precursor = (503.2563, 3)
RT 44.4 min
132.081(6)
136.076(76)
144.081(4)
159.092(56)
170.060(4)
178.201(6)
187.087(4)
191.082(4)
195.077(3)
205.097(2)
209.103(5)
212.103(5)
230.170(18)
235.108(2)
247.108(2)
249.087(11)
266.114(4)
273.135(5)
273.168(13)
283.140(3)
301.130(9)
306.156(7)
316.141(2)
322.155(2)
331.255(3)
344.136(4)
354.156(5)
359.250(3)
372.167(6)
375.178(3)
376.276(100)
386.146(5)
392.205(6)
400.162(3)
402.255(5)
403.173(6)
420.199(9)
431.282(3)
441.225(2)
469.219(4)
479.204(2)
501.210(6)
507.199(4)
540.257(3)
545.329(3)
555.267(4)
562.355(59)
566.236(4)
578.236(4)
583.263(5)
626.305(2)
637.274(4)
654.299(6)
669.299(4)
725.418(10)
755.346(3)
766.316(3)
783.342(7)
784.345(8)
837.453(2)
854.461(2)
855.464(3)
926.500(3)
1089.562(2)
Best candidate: NPAHYAEYWK[TMT6plex]
Estimated confidence: 0.99
Elemental formula: C69[13C]4H99N16[15N]O18
Monoisotopic mass: 1506.7459 Da
Matched intensity: 81%
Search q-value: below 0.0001
Organism: Mus musculus
Precursor neutral mass: 1506.747 Da
Peak labels:
y1	376.276
Imm-Y	136.076
y2	562.355
Imm-W	159.092
whole tag	230.170
y2-NH3^2	273.168
y3	725.418
b4	420.199
internal HY	301.130
b7	783.342
internal PAH	306.156
internal HYAE	501.210
b6	654.299
b4-NH3	403.173
a4	392.205
internal AHY	372.167
b5	583.263
internal AH	209.103
internal HY-CO	273.135
b2	212.103
b5-NH3	566.236
internal PAHYAE	669.299
b6-NH3	637.274
internal PAHY	469.219
a5	555.267
b3-NH3	266.114
b7-NH3	766.316
b2-NH3	195.077
b3	283.140
y1-NH3	359.250
internal PAHYA	540.257
y2-NH3	545.329
a7	755.346
a6	626.305
internal YA	235.108
y4	854.461

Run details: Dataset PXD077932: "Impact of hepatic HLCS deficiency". Sample organism: Mus musculus. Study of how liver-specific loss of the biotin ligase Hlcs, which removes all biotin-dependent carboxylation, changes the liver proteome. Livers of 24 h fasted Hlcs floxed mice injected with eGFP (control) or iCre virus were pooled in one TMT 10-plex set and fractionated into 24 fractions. Experimental condition: run type: fraction series; material: liver; genotype: Hlcs floxed; time: 24 h fasted; tmt mix: eGFP-injected control and iCre-injected Hlcs liver knockout; fraction: 16. Peptides were produced with trypsin as the protease. Tandem mass spectra were obtained on Orbitrap Fusion Lumos by means of HCD fragmentation.